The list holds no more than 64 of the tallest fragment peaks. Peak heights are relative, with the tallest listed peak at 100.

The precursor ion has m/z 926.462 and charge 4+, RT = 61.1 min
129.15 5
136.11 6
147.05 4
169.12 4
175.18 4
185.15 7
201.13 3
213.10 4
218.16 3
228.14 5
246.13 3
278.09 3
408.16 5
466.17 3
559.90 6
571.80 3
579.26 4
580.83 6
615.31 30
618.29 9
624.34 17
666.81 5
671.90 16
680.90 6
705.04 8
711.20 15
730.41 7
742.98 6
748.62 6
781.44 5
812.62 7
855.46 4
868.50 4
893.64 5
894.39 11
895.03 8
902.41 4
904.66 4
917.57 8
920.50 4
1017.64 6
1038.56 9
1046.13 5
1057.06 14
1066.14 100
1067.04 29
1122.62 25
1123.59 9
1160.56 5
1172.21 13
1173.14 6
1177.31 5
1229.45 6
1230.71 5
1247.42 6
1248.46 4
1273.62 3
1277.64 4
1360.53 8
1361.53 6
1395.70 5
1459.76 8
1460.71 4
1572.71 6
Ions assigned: 129.15 [y1-H2O] | 136.11 [immonium Y] | 175.18 [b2] | 218.16 [a3] | 228.14 [b3-H2O] | 246.13 [b3] | 408.16 [y4] | 580.83 [b12++] | 615.31 [b13-H2O++ or b19+++] | 618.29 [y6] | 624.34 [b13++] | 671.90 [b14-H2O++] | 680.90 [b14++] | 705.04 [y20-H2O+++] | 711.20 [y20+++] | 781.44 [y7] | 868.50 [y8] | 902.41 [b10] | 1017.64 [y19++] | 1038.56 [y10] | 1057.06 [y20-H2O++] | 1066.14 [y20++] | 1122.62 [y21++ or y11-NH3] | 1160.56 [b12] | 1172.21 [y22++] | 1229.45 [b13-H2O] | 1247.42 [b13] | 1248.46 [b13 13C] | 1273.62 [b25-H2O++] | 1360.53 [b14] | 1361.53 [b14 13C] | 1459.76 [b15] | 1460.71 [b15 13C] | 1572.71 [b16]
ID: SSAAGAERTAEESLVLPSSGHIFEHTLGSYPISSSK - 0.90
Molecular formula: C160H252N44O57
Theoretical neutral mass: 3701.8173 Da
Explained intensity: 67%
Backbone bonds with an ion: 14 of 35
Measured neutral mass: 3701.819 Da

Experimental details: Digest: trypsin. How were the spectra acquired? On Orbitrap Fusion, using HCD. Fragment tolerance: 0.5 m/z.